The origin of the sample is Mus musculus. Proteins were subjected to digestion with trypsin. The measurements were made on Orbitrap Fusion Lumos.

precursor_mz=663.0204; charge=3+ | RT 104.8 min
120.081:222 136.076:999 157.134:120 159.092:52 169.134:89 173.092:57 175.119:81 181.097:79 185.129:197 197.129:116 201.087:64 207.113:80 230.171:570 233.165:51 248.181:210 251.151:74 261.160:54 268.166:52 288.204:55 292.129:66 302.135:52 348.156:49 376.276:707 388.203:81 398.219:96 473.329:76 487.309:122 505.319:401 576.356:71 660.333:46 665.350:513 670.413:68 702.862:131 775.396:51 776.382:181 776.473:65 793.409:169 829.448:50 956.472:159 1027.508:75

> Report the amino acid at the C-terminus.
K = lysine.

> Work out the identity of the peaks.
376.276,y1
505.319,y2
665.350,y3
793.409,y4
956.472,y5
1027.508,y6
185.129,b2
487.309,y2-H2O
775.396,y4-H2O
776.382,y4-NH3
388.203,y4-H2O++
829.448,b8-H2O
157.134,a2
173.092,internal TA
201.087,internal AE
233.165,internal FL-CO
261.160,internal FL
292.129,internal YQ
302.135,internal TAE
348.156,internal AEF
120.081,immonium F
136.076,immonium Y
230.171,tag ion

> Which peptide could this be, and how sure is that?
LALTTAEFLAYQC[+57.0215]EK[+229.1629] (near certain, 99%)

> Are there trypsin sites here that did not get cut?
Zero.

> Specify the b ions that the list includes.
b2.